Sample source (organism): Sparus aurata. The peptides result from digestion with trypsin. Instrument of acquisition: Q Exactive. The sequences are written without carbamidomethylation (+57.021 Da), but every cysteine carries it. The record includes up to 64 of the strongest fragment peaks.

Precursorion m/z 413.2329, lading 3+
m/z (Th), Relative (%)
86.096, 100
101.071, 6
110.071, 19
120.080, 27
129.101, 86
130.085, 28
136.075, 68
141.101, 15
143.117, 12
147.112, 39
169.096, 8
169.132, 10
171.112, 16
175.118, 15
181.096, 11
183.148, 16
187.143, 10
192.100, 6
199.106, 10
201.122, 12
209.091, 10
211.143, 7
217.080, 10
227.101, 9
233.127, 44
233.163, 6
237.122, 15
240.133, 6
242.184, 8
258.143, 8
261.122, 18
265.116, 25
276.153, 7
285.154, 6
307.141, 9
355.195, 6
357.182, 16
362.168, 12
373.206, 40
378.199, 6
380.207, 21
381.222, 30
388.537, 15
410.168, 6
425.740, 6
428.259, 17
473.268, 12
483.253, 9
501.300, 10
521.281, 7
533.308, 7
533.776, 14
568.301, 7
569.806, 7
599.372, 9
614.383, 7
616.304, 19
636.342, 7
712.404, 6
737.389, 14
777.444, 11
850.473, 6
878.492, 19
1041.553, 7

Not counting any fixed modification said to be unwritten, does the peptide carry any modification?
No modification to report.

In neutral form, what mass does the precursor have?
1236.677 Da; that is (m/z − 1.00728) times 3.

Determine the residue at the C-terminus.
K = lysine.

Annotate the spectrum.
Imm-L/I at 86.10, y1-H2O+ at 129.10, y1-NH3+ at 130.09, Imm-Y at 136.08, y1+ at 147.11, a2+ at 169.13, y2-H2O+ at 258.14, y2+ at 276.15, y3-H2O+ at 355.20, int(PYT) at 362.17, y3+ at 373.21, int(TYL) at 378.20, y9+++ at 380.21, y4+ at 501.30, y8++ at 521.28, y9++ at 569.81, y5+ at 614.38, b6+ at 737.39, y6+ at 777.44, y7+ at 878.49, y8+ at 1041.55

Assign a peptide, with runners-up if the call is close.
VPYTYLKPEK
Conf.: high